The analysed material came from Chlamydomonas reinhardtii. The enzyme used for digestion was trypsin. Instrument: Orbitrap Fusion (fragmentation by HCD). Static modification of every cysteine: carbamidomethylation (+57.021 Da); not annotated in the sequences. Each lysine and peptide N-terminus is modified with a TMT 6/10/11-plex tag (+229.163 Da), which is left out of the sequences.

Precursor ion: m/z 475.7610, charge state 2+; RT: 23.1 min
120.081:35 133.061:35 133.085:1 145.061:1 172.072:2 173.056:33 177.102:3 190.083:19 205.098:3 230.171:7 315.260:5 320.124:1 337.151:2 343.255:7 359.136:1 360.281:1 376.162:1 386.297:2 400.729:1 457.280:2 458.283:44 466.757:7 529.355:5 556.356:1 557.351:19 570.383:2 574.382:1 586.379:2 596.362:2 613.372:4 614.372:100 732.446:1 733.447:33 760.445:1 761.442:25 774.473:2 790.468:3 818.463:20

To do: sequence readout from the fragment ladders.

The precursor's neutral mass is 949.507 Da, given m/z 475.7610 and charge 2+.

Starting from water plus a proton (19.018), the y series reads from the C-terminus:
y1 133.061: +114.043 = N
y2 190.083: +57.022 = G
y3 337.151: +147.068 = F
Whole peptide (MH+) minus the last y ion: 613.36 = an open gap

Starting from a proton (1.007), the b series reads from the N-terminus:
b1 343.255: +342.248 = L/I with the terminal +229.16
b2 458.283: +115.028 = D
b3 557.351: +99.068 = V
b4 614.372: +57.021 = G
b5 761.442: +147.070 = F
b6 818.463: +57.021 = G
Subtracting water and the last b ion from MH+: 114.04 = N

Matched peptide: IDVGFGN. Calculated mass: 949.507 Da. Note that the steps do not separate L from I.

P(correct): 99%
Identified fragments: b4 614.37 | b2 458.28 | Imm-F 120.08 | y1 133.06 | y2-NH3 173.06 | a5 733.45 | b5 761.44 | b6 818.46 | y2 190.08 | b3 557.35 | b1 343.26 | intact tag 230.17 | parent-H2O^2 466.76 | a1 315.26 | a3 529.36 | GF internal 205.10 | GF-CO internal 177.10 | a6 790.47 | a4 586.38 | b4-H2O 596.36 | y2-H2O 172.07 | y3 337.15 | y4-H2O 376.16 | y3-NH3 320.12